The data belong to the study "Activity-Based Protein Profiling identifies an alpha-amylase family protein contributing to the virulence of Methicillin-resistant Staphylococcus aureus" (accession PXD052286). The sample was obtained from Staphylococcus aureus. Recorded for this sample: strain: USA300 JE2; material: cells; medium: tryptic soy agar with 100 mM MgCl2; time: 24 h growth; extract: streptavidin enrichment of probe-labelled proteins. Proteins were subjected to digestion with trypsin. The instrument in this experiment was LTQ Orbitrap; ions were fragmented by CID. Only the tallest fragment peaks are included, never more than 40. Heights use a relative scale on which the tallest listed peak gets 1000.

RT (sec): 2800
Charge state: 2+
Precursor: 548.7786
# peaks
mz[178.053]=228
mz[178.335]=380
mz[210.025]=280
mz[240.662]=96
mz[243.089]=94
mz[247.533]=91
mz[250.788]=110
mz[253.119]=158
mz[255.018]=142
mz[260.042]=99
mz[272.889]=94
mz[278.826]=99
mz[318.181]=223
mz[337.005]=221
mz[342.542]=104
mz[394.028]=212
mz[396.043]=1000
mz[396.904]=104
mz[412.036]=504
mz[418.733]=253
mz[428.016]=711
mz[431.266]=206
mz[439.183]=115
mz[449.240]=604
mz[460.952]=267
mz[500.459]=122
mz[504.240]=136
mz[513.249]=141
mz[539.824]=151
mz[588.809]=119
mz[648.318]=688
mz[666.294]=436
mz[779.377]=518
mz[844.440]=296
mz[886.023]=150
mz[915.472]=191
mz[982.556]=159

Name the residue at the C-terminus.
Tyrosine (Y)

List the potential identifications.
* GFIIGC(+57.02)PVAY [99%]

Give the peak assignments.
ion	m/z
y2 +AY	253.12
y4 +PV	449.24
y6 +GC(+57.02)	666.29
y7 +I	779.38
b3 +GFI	318.18
b4 +I	431.27
b6 +GC(+57.02)	648.32
b8 +PV	844.44
b9 +A	915.47

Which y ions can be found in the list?
y2, y4, y6 and y7.

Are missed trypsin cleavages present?
The peptide contains none.

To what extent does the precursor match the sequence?
Error in ppm: +0.3 (calculated m/z 548.7784).

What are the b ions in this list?
b3, b4, b6, b8 and b9.